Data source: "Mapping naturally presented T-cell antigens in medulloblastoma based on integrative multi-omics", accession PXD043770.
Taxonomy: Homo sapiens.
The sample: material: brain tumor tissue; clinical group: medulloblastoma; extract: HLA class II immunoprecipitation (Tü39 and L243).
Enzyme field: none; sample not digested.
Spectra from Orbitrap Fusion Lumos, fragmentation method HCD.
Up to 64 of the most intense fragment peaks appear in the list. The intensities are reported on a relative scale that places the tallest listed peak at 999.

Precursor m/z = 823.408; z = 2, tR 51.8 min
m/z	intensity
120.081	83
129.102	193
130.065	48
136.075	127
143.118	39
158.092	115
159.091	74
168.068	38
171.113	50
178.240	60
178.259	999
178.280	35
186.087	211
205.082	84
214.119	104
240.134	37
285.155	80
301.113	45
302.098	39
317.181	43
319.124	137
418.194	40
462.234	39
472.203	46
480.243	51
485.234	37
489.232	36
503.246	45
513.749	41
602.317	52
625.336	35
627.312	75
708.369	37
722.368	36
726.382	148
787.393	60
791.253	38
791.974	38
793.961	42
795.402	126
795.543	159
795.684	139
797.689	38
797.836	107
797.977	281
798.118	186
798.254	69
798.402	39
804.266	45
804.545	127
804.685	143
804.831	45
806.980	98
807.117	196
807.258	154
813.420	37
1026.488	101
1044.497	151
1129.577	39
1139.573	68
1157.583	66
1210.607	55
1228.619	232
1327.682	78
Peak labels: 205.082 = y2; 319.124 = y3; 418.194 = y4; 489.232 = y5; 602.317 = y6; 317.181 = b3; 480.243 = b4; 627.312 = b5; 726.382 = b6; 813.420 = b7; 1044.497 = b10; 1157.583 = b11; 1228.619 = b12; 1327.682 = b13; 301.113 = y3-H2O; 302.098 = y3-NH3; 472.203 = y5-NH3; 462.234 = b4-H2O; 708.369 = b6-H2O; 795.402 = b7-H2O; 1026.488 = b10-H2O; 513.749 = b10-H2O++; 1139.573 = b11-H2O; 1210.607 = b12-H2O; 285.155 = int. AVN; 120.081 = imm(F); 136.075 = imm(Y)
ID: TSKYFVSSGSIAVNAD
Confidence: very high, 99%
Molecular formula: C72H112N18O26
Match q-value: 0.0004
From protein: ATP synthase F(1) complex subunit delta, mitochondrial (ATP5F1D, P30049)
Residues whose order the peaks leave open: T1-K3, S8-S10, A15-D16